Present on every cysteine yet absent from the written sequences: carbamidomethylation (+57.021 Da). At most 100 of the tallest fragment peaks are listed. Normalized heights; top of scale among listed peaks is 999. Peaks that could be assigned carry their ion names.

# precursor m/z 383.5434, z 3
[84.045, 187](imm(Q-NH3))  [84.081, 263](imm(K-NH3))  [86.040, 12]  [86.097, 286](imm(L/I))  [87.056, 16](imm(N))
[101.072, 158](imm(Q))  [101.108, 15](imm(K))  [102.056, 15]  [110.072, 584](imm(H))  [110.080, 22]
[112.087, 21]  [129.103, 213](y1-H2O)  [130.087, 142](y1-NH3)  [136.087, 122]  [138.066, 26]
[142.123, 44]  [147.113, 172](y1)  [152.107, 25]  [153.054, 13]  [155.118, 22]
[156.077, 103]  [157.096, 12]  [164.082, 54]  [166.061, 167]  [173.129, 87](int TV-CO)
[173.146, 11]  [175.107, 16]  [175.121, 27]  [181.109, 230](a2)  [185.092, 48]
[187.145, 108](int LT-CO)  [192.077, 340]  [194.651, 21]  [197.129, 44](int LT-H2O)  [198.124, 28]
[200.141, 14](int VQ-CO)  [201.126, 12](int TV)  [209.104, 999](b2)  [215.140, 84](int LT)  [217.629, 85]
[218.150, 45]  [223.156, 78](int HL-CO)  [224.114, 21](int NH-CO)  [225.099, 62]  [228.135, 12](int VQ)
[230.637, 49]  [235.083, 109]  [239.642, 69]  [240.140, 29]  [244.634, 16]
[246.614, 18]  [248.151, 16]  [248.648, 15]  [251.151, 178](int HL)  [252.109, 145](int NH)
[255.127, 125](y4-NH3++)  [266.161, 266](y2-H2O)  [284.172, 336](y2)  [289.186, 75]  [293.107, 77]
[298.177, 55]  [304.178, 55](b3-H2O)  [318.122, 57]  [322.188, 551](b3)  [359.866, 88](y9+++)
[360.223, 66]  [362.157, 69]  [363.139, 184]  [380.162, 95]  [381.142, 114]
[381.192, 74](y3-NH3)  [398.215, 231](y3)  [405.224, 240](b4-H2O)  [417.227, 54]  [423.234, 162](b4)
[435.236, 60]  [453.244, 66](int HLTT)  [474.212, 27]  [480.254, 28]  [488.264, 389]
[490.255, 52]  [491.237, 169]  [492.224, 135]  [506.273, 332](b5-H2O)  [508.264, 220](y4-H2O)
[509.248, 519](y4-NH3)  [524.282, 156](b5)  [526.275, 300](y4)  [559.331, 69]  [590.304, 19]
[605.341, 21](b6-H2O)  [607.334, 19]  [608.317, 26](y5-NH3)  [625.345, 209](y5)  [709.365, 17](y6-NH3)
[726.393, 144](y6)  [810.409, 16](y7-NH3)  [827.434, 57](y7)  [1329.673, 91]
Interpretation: AHLTTVQNHK
Confidence in the match: firm, 99%
Mods: none
Molecular formula: C49H81N17O15
Theoretical neutral mass: 1147.6098 Da
Mass error: -1.2 ppm
Explained intensity: 70%
Bonds covered: 9 of 9
From protein: Glycosyl transferase family 1 domain-containing protein (SMACR_05699, A0A8S8ZNX9)
Location: 373-382
Organism: Sordaria macrospora
Precursor neutral mass: 1147.608 Da
Order not shown by the fragments: none

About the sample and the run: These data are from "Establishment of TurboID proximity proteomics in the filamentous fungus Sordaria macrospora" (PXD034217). Sample: Sordaria macrospora. The sample: material: mycelium; medium: Sordaria Westergaard's medium with 50 nM biotin and 40 mg/L arginine; time: 4 days growth; treatment: biotin boost 10 µM, 30 min; extract: biotin affinity purification (Strep-Tactin). Proteolysis: trypsin. The spectra were recorded on Q Exactive HF. Processing: isotope clusters collapsed and converted to charge 1; other peaks left as measured.